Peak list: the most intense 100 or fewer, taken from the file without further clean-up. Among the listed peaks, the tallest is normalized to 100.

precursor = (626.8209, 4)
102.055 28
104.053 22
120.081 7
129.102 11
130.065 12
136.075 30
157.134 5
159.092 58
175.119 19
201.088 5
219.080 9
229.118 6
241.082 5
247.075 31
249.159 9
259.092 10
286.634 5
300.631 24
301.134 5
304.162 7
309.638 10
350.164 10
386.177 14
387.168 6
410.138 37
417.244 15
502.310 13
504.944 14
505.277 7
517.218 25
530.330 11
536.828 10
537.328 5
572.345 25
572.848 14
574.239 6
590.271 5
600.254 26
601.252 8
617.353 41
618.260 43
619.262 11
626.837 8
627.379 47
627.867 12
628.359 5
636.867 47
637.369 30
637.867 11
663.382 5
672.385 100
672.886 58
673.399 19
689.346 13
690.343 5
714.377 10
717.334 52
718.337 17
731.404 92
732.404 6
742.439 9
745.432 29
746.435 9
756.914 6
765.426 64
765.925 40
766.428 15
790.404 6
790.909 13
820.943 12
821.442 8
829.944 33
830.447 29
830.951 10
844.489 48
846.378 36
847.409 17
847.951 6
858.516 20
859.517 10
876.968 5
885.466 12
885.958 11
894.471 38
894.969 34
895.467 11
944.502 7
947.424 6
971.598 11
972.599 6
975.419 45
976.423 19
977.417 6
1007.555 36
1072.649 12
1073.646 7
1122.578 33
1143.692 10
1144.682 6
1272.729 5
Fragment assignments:
- E immonium, 102.055
- M immonium, 104.053
- W immonium, 159.092
- y1, 175.119
- int. AE, 201.088
- int. VE, 229.118
- int. EE-18, 241.082
- int. EE, 259.092
- b5-18(2+), 300.631
- b5-18(2+) 13C, 301.134
- b5(2+), 309.638
- b6-18(2+), 350.164
- b3, 386.177
- int. EWA, 387.168
- y4, 502.310
- b4, 517.218
- y9(2+), 536.828
- y9(2+) 13C, 537.328
- y10(2+), 572.345
- y10(2+) 13C, 572.848
- b5-18, 600.254
- b5-18 13C, 601.252
- y11(2+), 636.867
- y11(2+) 13C, 637.369
- y11(2+) 13C2, 637.867
- y12-18(2+), 663.382
- y12(2+), 672.385
- y12(2+) 13C, 672.886
- b6, 717.334
- b6 13C, 718.337
- y6, 745.432
- y6 13C, 746.435
- y13-17(2+), 756.914
- y13(2+), 765.426
- y13(2+) 13C, 765.925
- y13(2+) 13C2, 766.428
- y14-18(2+), 820.943
- y14-18(2+) 13C, 821.442
- y14(2+), 829.944
- y14(2+) 13C, 830.447
- y14(2+) 13C2, 830.951
- b7, 846.378
- y7, 858.516
- y7 13C, 859.517
- y15-18(2+), 885.466
- y15(2+), 894.471
- y15(2+) 13C, 894.969
- y15(2+) 13C2, 895.467
- a8, 947.424
- y8, 971.598
- y8 13C, 972.599
- b8, 975.419
- b8 13C, 976.423
- y9, 1072.649
- y9 13C, 1073.646
- y10, 1143.692
- y11, 1272.729
Peptide: RDNMTVEEWAEATLIKDAQKR [99%]
Modifications: none | Molecular formula: C106H174N32O36S | Cleavages seen: 15 of 20 | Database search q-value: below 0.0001 | Organism: Akkermansia muciniphila | Precursor neutral mass: 2503.254 Da

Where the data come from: organism=Akkermansia muciniphila ATCC BAA-835. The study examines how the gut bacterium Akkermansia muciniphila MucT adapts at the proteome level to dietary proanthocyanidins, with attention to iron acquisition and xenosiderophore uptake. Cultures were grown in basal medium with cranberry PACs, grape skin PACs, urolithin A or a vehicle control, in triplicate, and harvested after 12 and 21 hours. Experimental condition: strain: MucT (ATCC BAA-835); material: cells; medium: basal medium; treatment: vehicle control; time: 12 h. The proteins were cleaved with trypsin. Peptides were fragmented with HCD and the spectra were recorded on Orbitrap Exploris 480.